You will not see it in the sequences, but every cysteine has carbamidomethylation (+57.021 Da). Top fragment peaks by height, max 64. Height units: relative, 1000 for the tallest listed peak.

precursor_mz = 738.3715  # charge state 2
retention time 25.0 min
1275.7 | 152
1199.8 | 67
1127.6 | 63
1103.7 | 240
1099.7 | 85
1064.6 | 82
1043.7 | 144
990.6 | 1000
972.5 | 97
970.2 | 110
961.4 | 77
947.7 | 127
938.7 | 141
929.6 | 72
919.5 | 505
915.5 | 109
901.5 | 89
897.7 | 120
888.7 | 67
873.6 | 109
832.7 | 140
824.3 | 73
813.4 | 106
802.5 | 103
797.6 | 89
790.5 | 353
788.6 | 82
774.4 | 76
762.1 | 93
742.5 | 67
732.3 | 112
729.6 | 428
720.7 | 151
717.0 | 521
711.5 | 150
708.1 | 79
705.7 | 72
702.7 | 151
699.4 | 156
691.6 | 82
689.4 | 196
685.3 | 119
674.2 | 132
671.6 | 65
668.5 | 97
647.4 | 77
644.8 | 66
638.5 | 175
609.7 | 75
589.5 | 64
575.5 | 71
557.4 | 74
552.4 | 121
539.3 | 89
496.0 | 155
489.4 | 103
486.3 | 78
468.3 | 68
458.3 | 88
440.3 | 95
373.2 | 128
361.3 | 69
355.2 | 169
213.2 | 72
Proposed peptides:
1) EAGDIAETSLKEGR | 99%
Mods: none | Chemical formula: C60H102N18O25 | Calculated monoisotopic mass: 1474.7264 Da | Mass error: +1.4 ppm | Intensity explained: 53% | Backbone bonds with an ion: 10 of 13 | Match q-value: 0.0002 | Measured neutral mass: 1474.728 Da | Residues whose order the peaks leave open: S9-L10, E12-R14
Assignments:
  355.2 b4-18
  361.3 y3
  373.2 b4
  458.3 a5
  468.3 b5-18
  486.3 b5
  489.4 y4
  496.0 y9^2
  539.3 b6-18
  552.4 y10^2
  557.4 b6
  609.7 y11^2
  638.5 y12^2
  668.5 b7-18
  671.6 y6-18
  674.2 y13^2
  689.4 y6
  729.6 precursor-18^2
  790.5 y7
  901.5 y8-18
  919.5 y8
  972.5 y9-18
  990.6 y9
  1103.7 y10
  1275.7 y12

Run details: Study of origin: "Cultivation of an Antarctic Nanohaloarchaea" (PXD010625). Sample details: run type: fraction series; organism: Candidatus Nanohaloarchaeum antarcticus with Halorubrum lacusprofundi (enrichment co-culture); material: cells (whole cell protein extract); extract: SDS-PAGE gel slice, in-gel trypsin digest; fraction: gel slice 52-95 kDa. Protease: trypsin. Run on Orbitrap Fusion Lumos. Fragment masses are of low resolution, good to about 0.5 m/z.